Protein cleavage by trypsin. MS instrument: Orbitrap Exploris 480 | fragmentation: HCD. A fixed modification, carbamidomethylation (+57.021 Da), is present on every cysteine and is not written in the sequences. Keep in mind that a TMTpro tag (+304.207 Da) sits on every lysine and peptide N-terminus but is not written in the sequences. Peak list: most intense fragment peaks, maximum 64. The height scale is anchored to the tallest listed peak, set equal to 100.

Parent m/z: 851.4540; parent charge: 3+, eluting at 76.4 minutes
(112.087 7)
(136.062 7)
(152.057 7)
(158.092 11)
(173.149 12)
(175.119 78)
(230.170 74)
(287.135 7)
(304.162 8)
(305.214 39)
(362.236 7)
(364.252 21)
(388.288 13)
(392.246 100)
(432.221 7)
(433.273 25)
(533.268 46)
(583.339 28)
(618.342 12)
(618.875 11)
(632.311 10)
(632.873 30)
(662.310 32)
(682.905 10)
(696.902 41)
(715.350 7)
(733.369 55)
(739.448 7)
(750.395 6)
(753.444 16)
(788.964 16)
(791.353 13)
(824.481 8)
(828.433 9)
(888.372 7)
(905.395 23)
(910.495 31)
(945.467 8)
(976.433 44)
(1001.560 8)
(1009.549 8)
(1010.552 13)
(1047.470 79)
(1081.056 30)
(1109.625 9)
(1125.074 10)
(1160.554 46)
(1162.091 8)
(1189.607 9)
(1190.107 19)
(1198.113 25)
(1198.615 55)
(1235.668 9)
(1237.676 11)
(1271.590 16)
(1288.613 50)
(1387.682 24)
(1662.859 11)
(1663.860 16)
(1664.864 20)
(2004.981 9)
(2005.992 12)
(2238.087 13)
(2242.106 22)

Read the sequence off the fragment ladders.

Precursor at m/z 851.4540 and 3+, hence neutral mass 2551.340 Da.

y series from the C-terminal end, starting value H2O + H+ (19.018):
y1 175.119: +156.101 = R
y2 304.162: +129.043 = E
y3 432.221: +128.059 = Q
y4 533.268: +101.047 = T
y5 662.310: +129.042 = E
y6 791.353: +129.043 = E
y7 905.395: +114.042 = N
y8 976.433: +71.038 = A
y9 1047.470: +71.037 = A
y10 1160.554: +113.084 = L/I
y11 1288.613: +128.059 = Q
y12 1387.682: +99.069 = V
Last y ion to whole peptide (MH+): 1164.67 = unidentified residues

Start at 1.007 (a proton) and follow the b series from the N-terminus:
b1 392.246: +391.239 = S with the terminal +304.21
b3 618.342: +226.096 = a mass that would fit E + P
b4 733.369: +115.027 = D

The complement of y 1387.682 lies 432.30 from b 733.369: K(+304.21)

That gives S[226.096]DKVQLAANEETQER; these steps do not settle the rest. Read L as L or I.

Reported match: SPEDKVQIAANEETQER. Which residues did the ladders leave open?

226.096: PE, 226.095 by calculation
The peptide's calculated mass is 2551.338 Da.

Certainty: confident
Fragment matches:
Imm-R-NH3	112.087
y1-NH3+	158.092
y1+	175.119
y2-NH3+	287.135
y2+	304.162
whole tag	305.214
a1+	364.252
b1+	392.246
y3+	432.221
y4+	533.268
b5++	583.339
b3+	618.342
b6++	632.873
y5+	662.310
b7++	696.902
b4+	733.369
b8++	753.444
b9++	788.964
y6+	791.353
b10++	824.481
y7-NH3+	888.372
y7+	905.395
y13++	910.495
y8+	976.433
int PEDKVQ	1001.560
b13++	1010.552
y9+	1047.470
y16++	1081.056
y10+	1160.554
y11-NH3+	1271.590
y11+	1288.613
y12+	1387.682